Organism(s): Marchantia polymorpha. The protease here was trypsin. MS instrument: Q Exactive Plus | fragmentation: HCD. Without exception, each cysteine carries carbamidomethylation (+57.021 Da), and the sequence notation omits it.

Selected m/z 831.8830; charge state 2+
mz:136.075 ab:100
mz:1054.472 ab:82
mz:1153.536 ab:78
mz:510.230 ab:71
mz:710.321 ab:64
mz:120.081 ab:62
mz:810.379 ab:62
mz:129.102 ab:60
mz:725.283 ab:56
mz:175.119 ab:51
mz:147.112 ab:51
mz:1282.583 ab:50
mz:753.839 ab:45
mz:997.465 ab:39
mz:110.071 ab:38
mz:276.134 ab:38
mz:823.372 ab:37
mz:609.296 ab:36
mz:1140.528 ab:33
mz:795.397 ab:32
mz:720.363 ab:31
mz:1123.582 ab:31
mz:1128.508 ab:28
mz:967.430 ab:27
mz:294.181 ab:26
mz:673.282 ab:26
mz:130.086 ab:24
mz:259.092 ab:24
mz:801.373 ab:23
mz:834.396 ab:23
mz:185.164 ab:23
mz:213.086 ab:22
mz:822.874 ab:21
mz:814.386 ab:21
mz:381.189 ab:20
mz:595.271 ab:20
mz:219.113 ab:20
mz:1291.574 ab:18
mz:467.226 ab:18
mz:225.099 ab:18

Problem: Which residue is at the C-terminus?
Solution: Lysine (K)

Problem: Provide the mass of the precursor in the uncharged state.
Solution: 1661.751 Da, obtained as 2 × (m/z − 1.00728).

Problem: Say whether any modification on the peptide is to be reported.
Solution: Yes, this peptide carries carbamylation on the N-terminus.

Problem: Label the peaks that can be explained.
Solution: [(147.112, "y1 +K"), (294.181, "y2 +F"), (595.271, "y5 +GDE"), (795.397, "y7 +SL"), (967.430, "y9 +GD"), (1054.472, "y10 +S"), (1153.536, "y11 +V"), (1282.583, "y12 +E"), (710.321, "y13 2+ +H"), (753.839, "y14 2+ +S"), (381.189, "b3 +(+43.01)-LSH"), (510.230, "b4 +E"), (609.296, "b5 +V"), (130.086, "y1-NH3"), (129.102, "a1"), (822.874, "p-H2O 2+"), (823.372, "p-NH3 2+"), (225.099, "internal-SH"), (110.071, "Imm-H"), (120.081, "Imm-F")]

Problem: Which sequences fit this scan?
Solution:
- (+43.01)-LSHEVSGDSLGDEFK, fairly high